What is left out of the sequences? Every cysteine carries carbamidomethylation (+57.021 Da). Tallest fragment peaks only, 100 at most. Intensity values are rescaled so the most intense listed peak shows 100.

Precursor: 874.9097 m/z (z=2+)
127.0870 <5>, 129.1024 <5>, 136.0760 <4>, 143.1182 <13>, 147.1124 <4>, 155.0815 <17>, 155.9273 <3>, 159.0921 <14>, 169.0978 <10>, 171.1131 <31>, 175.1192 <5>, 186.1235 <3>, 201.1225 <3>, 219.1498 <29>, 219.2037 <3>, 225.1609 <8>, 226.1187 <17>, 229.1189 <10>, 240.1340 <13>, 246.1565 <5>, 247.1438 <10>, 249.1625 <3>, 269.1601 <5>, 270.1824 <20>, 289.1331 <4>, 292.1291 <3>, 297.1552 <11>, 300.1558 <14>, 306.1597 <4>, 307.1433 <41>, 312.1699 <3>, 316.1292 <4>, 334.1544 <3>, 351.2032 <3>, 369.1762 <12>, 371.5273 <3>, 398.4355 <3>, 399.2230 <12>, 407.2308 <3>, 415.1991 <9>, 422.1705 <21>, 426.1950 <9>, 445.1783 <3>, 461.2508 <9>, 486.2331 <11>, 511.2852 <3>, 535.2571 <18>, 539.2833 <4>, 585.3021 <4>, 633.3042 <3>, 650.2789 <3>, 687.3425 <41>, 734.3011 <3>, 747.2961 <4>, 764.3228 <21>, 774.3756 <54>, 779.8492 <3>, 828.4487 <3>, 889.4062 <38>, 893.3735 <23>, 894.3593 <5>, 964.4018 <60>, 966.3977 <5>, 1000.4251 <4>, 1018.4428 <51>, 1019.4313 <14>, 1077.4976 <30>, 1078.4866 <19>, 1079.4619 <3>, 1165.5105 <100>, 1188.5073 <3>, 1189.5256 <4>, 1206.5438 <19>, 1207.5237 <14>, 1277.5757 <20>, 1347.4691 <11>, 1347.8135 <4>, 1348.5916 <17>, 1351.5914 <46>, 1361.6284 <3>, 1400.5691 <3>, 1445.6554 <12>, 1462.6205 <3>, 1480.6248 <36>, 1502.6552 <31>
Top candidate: FVGPAAELAENDLDCK (confidence 99%)
Modified residues: only the fixed ones
Chemical formula: C75H117N19O27S
Theoretical neutral mass: 1747.8087 Da
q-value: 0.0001
Precursor neutral mass: 1747.805 Da
Ion assignments:
129.1024,y1-18
147.1124,y1
219.1498,a2
226.1187,int. GPA
240.1340,int. PAA
247.1438,b2
289.1331,y2-18
297.1552,int. GPAA
307.1433,y2
369.1762,int. PAAE
422.1705,y3
535.2571,y4
650.2789,y5
747.2961,y6-17
764.3228,y6
893.3735,y7
964.4018,y8
1077.4976,y9
1188.5073,y10-18
1206.5438,y10
1277.5757,y11
1348.5916,y12
1445.6554,y13
1502.6552,y14

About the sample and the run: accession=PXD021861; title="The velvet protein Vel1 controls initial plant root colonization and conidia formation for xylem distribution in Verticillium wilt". Sampled organism(s): Verticillium dahliae JR2. The sample: strain: JR2; material: mycelium; medium: potato dextrose medium; time: 72 h growth; extract: GFP-Trap affinity pull-down. Cleaved with trypsin. Instrument = Q Exactive HF. Where isotope peaks gave a fragment's charge, it was converted to its singly charged m/z.